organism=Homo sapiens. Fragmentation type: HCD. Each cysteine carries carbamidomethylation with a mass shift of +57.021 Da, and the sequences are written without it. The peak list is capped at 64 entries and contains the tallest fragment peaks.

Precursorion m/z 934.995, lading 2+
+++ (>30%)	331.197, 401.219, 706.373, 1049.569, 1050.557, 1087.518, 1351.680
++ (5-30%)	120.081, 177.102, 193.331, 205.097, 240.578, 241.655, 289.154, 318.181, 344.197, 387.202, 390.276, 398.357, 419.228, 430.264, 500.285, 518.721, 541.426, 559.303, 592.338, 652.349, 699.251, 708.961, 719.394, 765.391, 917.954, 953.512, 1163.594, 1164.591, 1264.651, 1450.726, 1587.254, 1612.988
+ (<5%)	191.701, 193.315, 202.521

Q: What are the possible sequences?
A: {"GFLTVSTNPFVFEVPSK": "99%"}

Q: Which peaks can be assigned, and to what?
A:
331.197: y3
401.219: b4-H2O
1049.569: y9
1351.680: y12
706.373: b7
500.285: b5-H2O
205.097: b2
419.228: b4
1264.651: y11
1164.591: b11 iso1
318.181: b3
1163.594: b11
177.102: a2
120.081: imm(F)
430.264: y4
559.303: y5
344.197: internal PFV

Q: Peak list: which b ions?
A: b2, b3, b4, b7 and b11.

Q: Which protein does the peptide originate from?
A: 4-galactosyl-N-acetylglucosaminide 3-alpha-L-fucosyltransferase 9 (FUT9, Q9Y231), residues 169 to 185.

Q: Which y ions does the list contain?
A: y3, y4, y5, y9, y11 and y12.

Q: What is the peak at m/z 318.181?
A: The peak at m/z 318.181 comes from b3, that is, the first 3 residues (GFL), charge 1+.